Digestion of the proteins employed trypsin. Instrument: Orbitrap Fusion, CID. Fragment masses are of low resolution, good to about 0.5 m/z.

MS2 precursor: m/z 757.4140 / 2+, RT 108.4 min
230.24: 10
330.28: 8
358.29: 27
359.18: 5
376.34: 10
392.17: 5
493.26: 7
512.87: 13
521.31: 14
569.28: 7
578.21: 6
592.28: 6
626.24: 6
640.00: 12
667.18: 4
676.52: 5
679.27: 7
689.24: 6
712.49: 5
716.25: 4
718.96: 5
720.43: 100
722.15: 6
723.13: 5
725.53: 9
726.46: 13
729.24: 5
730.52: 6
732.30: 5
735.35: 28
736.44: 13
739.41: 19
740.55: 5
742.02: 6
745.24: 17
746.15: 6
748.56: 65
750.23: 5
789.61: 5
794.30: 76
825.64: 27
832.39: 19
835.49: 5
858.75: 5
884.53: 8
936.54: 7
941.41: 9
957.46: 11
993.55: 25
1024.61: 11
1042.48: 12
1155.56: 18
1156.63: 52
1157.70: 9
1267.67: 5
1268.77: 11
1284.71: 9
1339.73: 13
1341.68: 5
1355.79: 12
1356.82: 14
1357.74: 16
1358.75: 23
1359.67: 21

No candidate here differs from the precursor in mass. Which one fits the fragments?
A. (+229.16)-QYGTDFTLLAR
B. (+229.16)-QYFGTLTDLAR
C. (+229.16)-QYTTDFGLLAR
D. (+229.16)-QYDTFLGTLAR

A, sequence (+229.16)-QYGTDFTLLAR. b and y ions matched in the spectrum: 15 for A, 10 for B, 11 for C and 9 for D.

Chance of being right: 0.99
Labelled peaks: 330.28 -> a1 | 358.29 -> b1 | 493.26 -> a2 | 521.31 -> b2 | 578.21 -> b3 | 679.27 -> b4 | 720.43 -> y6 | 748.56 -> prec-H2O^2+ | 794.30 -> b5 | 835.49 -> y7 | 936.54 -> y8 | 941.41 -> b6 | 993.55 -> y9 | 1042.48 -> b7 | 1155.56 -> b8 | 1156.63 -> y10 | 1157.70 -> y10 iso1 | 1268.77 -> b9 | 1339.73 -> b10